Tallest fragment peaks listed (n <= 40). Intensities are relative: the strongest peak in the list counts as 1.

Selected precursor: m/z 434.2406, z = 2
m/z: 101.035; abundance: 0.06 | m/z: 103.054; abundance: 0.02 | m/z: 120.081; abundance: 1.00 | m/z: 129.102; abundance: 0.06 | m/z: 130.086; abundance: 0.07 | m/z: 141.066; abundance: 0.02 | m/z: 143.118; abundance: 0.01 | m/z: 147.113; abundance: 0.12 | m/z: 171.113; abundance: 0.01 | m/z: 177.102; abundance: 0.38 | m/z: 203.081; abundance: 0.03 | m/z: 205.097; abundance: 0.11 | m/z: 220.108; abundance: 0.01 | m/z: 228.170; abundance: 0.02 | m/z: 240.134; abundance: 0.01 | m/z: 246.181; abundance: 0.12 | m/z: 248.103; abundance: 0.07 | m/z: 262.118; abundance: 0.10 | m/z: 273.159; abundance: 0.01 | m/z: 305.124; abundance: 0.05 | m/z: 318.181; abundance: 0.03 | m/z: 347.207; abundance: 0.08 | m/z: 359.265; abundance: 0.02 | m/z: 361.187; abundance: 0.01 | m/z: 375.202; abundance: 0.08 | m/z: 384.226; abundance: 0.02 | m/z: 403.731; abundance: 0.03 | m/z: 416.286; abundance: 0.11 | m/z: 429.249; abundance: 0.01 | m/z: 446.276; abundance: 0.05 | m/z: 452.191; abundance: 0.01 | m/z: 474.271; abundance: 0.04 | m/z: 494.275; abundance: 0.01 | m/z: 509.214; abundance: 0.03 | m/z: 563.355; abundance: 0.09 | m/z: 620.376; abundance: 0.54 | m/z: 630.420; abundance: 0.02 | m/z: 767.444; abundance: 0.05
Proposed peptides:
1. (carb)-GFGFGLVK	secure, 99%
Calculated mass: 866.4650 Da; Matched intensity: 90%; Precursor neutral mass: 866.467 Da
Explained peaks: b1 at 101.035, imm. F at 120.081, y1-H2O at 129.102, y1-NH3 at 130.086, int(GL-CO) at 143.118, y1 at 147.113, int(GL) at 171.113, int(FG-CO) at 177.102, int(FG) at 205.097, a2 at 220.108, y2-H2O at 228.170, y2 at 246.181, b2 at 248.103, int(GFG) at 262.118, b3 at 305.124, int(FGL) at 318.181, y3 at 359.265, int(GFGL) at 375.202, y7++ at 384.226, y4 at 416.286, b4 at 452.191, b5 at 509.214, y5 at 563.355, y6 at 620.376, y7 at 767.444

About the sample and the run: Organism: Homo sapiens. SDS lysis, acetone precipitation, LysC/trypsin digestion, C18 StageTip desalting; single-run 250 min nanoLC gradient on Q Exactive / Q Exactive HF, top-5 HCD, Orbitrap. Sample conditions: material: cell line; strain: SNU119. Proteins were cut into peptides with trypsin. Acquired with HCD fragmentation.